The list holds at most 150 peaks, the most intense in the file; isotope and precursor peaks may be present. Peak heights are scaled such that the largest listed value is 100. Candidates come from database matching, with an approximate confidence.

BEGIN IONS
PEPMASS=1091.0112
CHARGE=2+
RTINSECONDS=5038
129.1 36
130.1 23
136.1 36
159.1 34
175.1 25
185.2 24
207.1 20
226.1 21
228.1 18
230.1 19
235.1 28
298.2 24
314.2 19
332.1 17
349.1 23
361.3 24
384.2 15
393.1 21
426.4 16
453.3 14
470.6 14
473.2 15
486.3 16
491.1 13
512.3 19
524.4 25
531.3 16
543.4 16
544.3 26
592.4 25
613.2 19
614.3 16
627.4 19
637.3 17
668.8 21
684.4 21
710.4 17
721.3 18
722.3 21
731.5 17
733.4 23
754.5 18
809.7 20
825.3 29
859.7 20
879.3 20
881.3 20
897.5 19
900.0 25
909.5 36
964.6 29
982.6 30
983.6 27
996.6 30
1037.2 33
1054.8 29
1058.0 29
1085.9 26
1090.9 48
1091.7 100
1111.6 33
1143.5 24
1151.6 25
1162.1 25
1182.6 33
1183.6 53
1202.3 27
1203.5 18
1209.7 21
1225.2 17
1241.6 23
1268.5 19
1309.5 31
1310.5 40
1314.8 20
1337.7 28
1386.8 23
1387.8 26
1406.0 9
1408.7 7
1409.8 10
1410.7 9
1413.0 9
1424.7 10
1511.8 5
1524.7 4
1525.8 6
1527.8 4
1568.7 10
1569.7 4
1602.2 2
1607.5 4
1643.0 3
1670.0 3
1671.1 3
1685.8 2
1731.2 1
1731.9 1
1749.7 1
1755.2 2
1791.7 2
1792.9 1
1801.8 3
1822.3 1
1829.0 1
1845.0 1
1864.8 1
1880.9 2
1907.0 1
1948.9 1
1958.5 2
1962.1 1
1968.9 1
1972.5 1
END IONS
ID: SFNYTGDSQAQELCLYLTK 98%
Mods: none
Chemical formula: C96H145N23O33S
Calculated mass: 2180.0096 Da
Matched intensity: 18%
From protein: Gamma-tubulin complex component 2 (Tubgcp2, Q921G8)
Protein's organism: Mus musculus
Observed mass: 2180.008 Da
Residues whose order the peaks leave open: S1-F2, D7-S8, Q9-Q11, E12-C14, L17-K19
Annotated peaks: 361.3 y3; 524.4 y4; 637.3 y5; 982.6 y8; 1309.5 y11; 1511.8 y13; 1568.7 y14; 1670.0 y15; 235.1 b2; 349.1 b3; 512.3 b4; 613.2 b5; 129.1 y1-18; 332.1 b3-17; 1424.7 b13-17; 1527.8 b14-17; 207.1 a2; 136.1 Y immonium; 1569.7 y14 M+1; 1671.1 y15 M+1

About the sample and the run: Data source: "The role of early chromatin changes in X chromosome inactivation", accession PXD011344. Species: Mus musculus. Peptides were generated by digestion with trypsin. MS instrument: Orbitrap Fusion | fragmentation: HCD. Fragment masses are of low resolution, good to about 0.5 m/z.